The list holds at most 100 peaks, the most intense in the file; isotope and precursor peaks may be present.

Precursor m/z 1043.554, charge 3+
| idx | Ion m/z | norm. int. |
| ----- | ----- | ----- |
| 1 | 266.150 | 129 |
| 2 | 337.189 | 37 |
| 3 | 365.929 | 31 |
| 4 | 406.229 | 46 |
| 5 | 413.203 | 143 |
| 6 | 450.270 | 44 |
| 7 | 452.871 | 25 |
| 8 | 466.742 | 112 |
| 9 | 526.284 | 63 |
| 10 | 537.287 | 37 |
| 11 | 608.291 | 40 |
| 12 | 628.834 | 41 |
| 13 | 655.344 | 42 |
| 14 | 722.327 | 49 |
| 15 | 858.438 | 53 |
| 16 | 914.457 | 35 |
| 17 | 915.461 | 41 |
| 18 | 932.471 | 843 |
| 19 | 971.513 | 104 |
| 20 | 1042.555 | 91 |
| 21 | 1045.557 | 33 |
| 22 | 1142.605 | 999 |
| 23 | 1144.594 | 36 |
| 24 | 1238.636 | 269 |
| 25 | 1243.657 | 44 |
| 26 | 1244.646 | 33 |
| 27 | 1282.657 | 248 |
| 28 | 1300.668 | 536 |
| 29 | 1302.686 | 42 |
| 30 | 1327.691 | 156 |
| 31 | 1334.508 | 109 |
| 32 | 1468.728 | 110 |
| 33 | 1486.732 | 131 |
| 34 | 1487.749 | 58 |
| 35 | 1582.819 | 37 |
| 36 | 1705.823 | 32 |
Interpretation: ALPSVELFNALTTTALWGTPLPLNSDGTTK
Estimated probability: 0.90
Calculated monoisotopic mass: 3127.6441 Da
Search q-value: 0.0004
Source protein: Malate dehydrogenase (BJF96_g5212, A0A366NI16)
Position in protein: 96-125
Protein's organism: Verticillium dahliae
Order taken from the database: A1-N9, A10-L16, P22-L23, S25-D26, G27-K30
Ions assigned: {"406.23": "y4", "608.29": "y6", "722.33": "y7", "932.47": "y9", "466.74": "y9²⁺", "1045.56": "y10", "1142.61": "y11", "1243.66": "y12", "1300.67": "y13", "1486.73": "y14", "971.51": "b9", "914.46": "y9-H2O", "1282.66": "y13-H2O", "1468.73": "y14-H2O", "1582.82": "y15-NH3", "450.27": "b5-H2O", "413.20": "internal PSVE", "526.28": "internal PSVEL"}

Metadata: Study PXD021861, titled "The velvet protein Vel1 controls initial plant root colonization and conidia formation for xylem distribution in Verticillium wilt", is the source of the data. The sample analysed here came from Verticillium dahliae JR2. Experimental condition: strain: JR2; material: mycelium; medium: potato dextrose medium; time: 72 h growth; extract: GFP-Trap affinity pull-down. Peptides were produced with trypsin as the protease. Run on Q Exactive HF. Note that fragments of known charge are reported as if singly charged.